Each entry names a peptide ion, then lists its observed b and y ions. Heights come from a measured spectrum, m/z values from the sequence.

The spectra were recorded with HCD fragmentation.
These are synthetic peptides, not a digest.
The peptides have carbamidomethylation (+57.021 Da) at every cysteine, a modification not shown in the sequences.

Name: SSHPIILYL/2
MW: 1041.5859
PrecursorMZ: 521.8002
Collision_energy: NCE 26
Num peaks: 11
132.10 320 y1
295.17 460 y2
312.13 70 b3
318.18 20 b6++
374.72 50 b7++
408.25 20 y3
456.25 30 b8++
521.33 50 y4
635.35 340 b6
748.44 999 b7
911.50 400 b8

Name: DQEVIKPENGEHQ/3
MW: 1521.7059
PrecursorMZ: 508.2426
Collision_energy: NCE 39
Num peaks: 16
147.08 519 y1
244.09 729 b2
284.14 669 y2
373.14 220 b3
405.67 250 y7++
413.18 40 y3
469.72 340 y8++
472.20 20 b4
526.26 50 y9++
575.80 30 y10++
584.24 200 y5
640.32 40 y11++
713.28 90 y6
810.34 999 y7
938.43 120 y8
1051.52 30 y9

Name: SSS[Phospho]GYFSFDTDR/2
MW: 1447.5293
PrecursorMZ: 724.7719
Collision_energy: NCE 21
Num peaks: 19
175.07 70 b2
175.12 40 y1
290.15 50 y2
342.07 70 b3
391.19 90 y3
399.09 30 b4
444.20 20 y7++
506.22 200 y4
562.15 210 b5
637.74 60 y10++
653.29 280 y5
709.22 90 b6
740.32 689 y6
796.25 50 b7
887.39 999 y7
1050.45 90 y8
1058.35 30 b9
1107.47 120 y9
1274.47 40 y10

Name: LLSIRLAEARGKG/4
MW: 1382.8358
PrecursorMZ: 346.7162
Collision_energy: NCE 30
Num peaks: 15
227.18 20 b2
244.65 200 y5++
261.16 20 y3
344.69 10 y7++
386.56 260 y11+++
401.23 10 y8++
417.26 10 y4
424.26 60 y12+++
479.28 90 y9++
488.29 100 y5
535.83 220 y10++
579.34 999 y11++
617.34 70 y6
688.37 40 y7
801.46 30 y8

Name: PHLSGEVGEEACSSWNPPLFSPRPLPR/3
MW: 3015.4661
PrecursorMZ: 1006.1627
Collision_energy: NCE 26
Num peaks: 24
175.12 77 y1
235.12 999 b2
272.17 38 y2
348.20 166 b3
435.24 51 b4
482.31 26 y4
492.26 51 b5
621.30 77 b6
638.88 166 y11++
720.37 90 b7
875.97 38 y15++
906.43 38 b9
955.99 38 y16++
991.51 90 y17++
1056.03 77 y18++
1149.06 269 y20++
1198.59 90 y21++
1263.12 51 y22++
1291.63 256 y23++
1316.62 38 b24++
1335.14 640 y24++
1391.68 794 y25++
1421.68 38 b26++
1460.21 90 y26++

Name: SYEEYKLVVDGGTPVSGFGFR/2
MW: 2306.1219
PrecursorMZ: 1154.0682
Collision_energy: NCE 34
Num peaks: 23
175.12 210 y1
251.10 270 b2
379.21 40 y3
380.15 270 b3
509.19 529 b4
526.28 40 y4
670.33 130 y6
672.25 150 b5
800.35 70 b6
818.45 50 y16++
866.45 350 y8
913.43 420 b7
967.50 40 y9
1012.50 160 b8
1024.52 110 y10
1081.54 999 y11
1111.57 60 b9
1196.57 500 y12
1295.64 719 y13
1394.71 649 y14
1507.79 490 y15
1538.74 40 b14
1635.89 150 y16

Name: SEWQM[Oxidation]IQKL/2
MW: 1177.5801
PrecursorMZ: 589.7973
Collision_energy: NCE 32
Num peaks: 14
132.10 73 y1
217.08 602 b2
260.20 999 y2
388.26 176 y3
403.16 147 b3
481.76 147 y7++
501.34 191 y4
531.22 162 b4
648.37 426 y5
678.26 279 b5
776.43 353 y6
791.34 59 b6
919.40 29 b7
962.51 470 y7

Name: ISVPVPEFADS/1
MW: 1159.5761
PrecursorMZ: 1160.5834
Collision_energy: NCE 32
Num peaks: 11
201.12 10 b2
221.08 50 y2
300.19 10 b3
397.24 70 b4
439.18 120 y4
496.31 10 b5
568.22 20 y5
665.28 999 y6
764.35 20 y7
861.40 150 y8
960.47 30 y9

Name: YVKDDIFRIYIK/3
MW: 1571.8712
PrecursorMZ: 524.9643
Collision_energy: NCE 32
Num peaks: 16
147.11 490 y1
260.20 150 y2
263.14 120 b2
423.26 40 y3
476.80 120 y7++
519.27 90 b8++
534.32 100 y8++
575.82 150 b9++
591.83 410 y9++
621.29 70 b5
655.88 999 y10++
705.41 170 y11++
839.51 100 y6
952.60 90 y7
1067.62 110 y8
1182.65 210 y9

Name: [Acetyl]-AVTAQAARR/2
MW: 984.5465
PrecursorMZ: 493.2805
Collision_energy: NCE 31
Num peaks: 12
175.12 999 y1
213.12 470 b2
301.18 100 y5++
314.17 300 b3
336.70 100 y6++
387.22 440 y7++
436.76 290 y8++
473.29 160 y4
601.35 160 y5
672.39 150 y6
773.44 130 y7
811.44 549 b8

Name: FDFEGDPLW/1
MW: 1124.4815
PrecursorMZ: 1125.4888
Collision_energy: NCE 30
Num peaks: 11
205.10 220 y1
263.10 400 b2
318.18 390 y2
410.17 210 b3
415.23 999 y3
530.26 60 y4
539.21 120 b4
596.24 40 b5
711.26 130 b6
808.31 40 b7
921.40 160 b8

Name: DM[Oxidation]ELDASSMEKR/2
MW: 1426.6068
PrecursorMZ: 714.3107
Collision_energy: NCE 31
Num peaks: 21
175.12 190 y1
263.07 549 b2
303.21 220 y2
392.11 589 b3
404.70 20 y7++
432.26 60 y3
462.22 30 y8++
505.20 90 b4
518.76 60 y9++
563.30 50 y4
583.28 130 y10++
620.22 70 b5
627.25 30 b11++
650.33 200 y5
656.80 140 y11++
691.26 30 b6
737.36 410 y6
808.40 539 y7
923.43 999 y8
1036.51 490 y9
1165.55 400 y10

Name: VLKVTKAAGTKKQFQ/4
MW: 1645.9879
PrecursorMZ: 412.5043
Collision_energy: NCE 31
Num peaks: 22
147.08 20 y1
213.16 210 b2
339.70 60 y5++
341.25 140 b3
403.23 70 y11+++
418.73 220 y7++
440.32 90 b4
454.25 370 y8++
478.95 779 y13+++
485.31 40 b10++
489.77 490 y9++
516.65 579 y14+++
550.30 200 y4
553.82 320 y10++
604.34 679 y11++
653.88 999 y12++
678.39 120 y5
717.92 210 y13++
779.44 50 y6
836.46 150 y7
907.50 130 y8
978.54 190 y9

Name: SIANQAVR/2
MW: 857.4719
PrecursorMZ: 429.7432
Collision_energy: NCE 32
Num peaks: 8
175.12 150 y1
201.12 160 b2
272.16 20 b3
274.19 40 y2
345.22 80 y3
473.28 90 y4
587.33 220 y5
658.36 999 y6